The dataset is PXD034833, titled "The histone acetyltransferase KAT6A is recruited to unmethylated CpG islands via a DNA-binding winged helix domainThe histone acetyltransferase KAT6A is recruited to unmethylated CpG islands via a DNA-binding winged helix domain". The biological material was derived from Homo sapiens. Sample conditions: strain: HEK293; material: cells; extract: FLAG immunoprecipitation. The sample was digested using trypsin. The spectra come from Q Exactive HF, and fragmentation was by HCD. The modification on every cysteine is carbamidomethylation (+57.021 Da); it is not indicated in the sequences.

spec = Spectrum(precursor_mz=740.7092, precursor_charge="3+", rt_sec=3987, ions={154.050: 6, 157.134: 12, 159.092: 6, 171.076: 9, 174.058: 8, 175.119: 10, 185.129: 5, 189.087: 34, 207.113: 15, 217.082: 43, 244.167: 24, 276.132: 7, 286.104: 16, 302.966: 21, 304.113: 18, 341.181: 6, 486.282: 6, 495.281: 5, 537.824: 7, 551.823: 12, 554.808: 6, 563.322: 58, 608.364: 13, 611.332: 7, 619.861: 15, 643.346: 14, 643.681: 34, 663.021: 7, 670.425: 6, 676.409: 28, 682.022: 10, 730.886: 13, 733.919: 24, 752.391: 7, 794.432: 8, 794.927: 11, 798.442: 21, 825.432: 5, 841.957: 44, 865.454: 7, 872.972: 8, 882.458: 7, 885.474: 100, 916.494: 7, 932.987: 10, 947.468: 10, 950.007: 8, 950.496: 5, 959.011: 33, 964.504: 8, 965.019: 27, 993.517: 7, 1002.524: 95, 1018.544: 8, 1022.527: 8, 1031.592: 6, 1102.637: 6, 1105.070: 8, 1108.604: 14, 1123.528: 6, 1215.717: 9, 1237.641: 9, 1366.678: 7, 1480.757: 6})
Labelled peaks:
  885.47 y16^2+
  1002.52 y18^2+
  563.32 y10^2+
  841.96 y15^2+
  217.08 b2
  189.09 a2
  959.01 y17^2+
  676.41 y12^2+
  733.92 y13^2+
  798.44 y14^2+
  304.11 b3
  286.10 b3-H2O
  619.86 y11^2+
  1108.60 y10-NH3
  157.13 LA-CO internal
  175.12 y1
  950.01 y17-H2O^2+
  993.52 y18-H2O^2+
  670.43 y6
  554.81 y10-NH3^2+
  950.50 y17-NH3^2+
  185.13 LA internal
Putative peptide: SESFSSEDLIPSRDLATLPR 99%
Modifications: none | Formula: C95H154N26O35 | Theoretical neutral mass: 2219.1070 Da | Precursor mass error: -0.5 ppm | Explained intensity: 59% | Protein's organism: Homo sapiens | Residues whose order the peaks leave open: S1-E2, P11-D14, L15-P19